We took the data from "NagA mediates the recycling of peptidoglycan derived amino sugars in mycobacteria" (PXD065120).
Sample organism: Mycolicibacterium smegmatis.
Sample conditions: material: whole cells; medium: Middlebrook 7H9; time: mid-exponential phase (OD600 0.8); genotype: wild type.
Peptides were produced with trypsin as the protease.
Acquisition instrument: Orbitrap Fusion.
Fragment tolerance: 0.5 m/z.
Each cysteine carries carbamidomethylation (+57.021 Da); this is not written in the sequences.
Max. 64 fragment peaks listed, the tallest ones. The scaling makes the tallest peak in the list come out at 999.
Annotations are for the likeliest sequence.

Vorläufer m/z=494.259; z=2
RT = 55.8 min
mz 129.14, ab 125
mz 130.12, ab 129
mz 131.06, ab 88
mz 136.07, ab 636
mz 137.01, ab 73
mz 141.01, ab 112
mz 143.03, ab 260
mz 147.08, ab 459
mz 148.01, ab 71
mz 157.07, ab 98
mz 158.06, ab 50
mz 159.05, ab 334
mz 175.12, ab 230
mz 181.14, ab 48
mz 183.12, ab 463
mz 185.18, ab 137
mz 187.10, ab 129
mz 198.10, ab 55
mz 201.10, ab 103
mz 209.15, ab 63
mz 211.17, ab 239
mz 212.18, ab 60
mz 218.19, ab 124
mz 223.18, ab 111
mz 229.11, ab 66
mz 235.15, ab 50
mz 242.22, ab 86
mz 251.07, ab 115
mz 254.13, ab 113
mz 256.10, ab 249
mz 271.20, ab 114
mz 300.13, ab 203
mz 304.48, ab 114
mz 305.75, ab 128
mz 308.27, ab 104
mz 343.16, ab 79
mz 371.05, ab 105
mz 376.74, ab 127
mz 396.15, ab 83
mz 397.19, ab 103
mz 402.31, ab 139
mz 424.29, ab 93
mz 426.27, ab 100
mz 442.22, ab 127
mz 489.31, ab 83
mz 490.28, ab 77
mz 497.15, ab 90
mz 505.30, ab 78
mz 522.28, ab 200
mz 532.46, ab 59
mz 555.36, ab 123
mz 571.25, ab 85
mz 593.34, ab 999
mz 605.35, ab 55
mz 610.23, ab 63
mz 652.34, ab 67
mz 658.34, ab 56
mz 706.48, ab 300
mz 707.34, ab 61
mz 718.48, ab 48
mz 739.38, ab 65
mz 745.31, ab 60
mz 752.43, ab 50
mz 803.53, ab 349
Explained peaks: {"147.08": "y2+ +AG", "218.19": "y3+ +A", "143.03": "b2+ +AA", "256.10": "b3+ +L", "442.22": "b5+ +AD", "555.36": "b6+ +L", "129.14": "y2-H2O+", "424.29": "b5-H2O+", "752.43": "b8-H2O+"}
Suggested sequence: AALADLQSAAG - good
Chemical formula: C41H70N12O16; Theoretical neutral mass: 986.5033 Da; Share of listed intensity explained: 17%; Neutral mass: 986.503 Da; Residues the ladder does not order: A4-D5, Q7-S8, A10-G11